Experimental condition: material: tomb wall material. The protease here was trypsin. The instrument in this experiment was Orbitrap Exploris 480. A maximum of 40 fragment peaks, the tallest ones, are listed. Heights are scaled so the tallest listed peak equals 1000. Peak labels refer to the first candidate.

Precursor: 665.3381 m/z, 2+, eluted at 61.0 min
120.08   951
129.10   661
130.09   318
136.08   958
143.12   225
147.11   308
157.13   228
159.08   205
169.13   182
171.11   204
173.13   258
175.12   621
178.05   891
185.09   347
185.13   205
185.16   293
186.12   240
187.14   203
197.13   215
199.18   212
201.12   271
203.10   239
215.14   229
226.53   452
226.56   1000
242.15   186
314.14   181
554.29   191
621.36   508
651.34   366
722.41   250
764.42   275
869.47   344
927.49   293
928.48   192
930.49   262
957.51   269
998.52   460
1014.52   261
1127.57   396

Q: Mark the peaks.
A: 175.12 is y_1+; 651.34 is y_5+; 764.42 is y_6+; 927.49 is y_7+; 998.52 is y_8+; 1127.57 is y_9+; 203.10 is b_2+; 185.09 is b_2-H2O+; 314.14 is b_3-H2O+; 136.08 is Imm-Y

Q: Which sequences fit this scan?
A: TTEAYIYEAIR (confidence 99%)

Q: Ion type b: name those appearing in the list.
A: b2.

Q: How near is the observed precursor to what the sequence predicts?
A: The calculated m/z comes out at 665.3379, for an error of +0.3 ppm.

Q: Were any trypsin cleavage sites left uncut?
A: It has none.

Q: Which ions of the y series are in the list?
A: y1, y5, y6, y7, y8 and y9.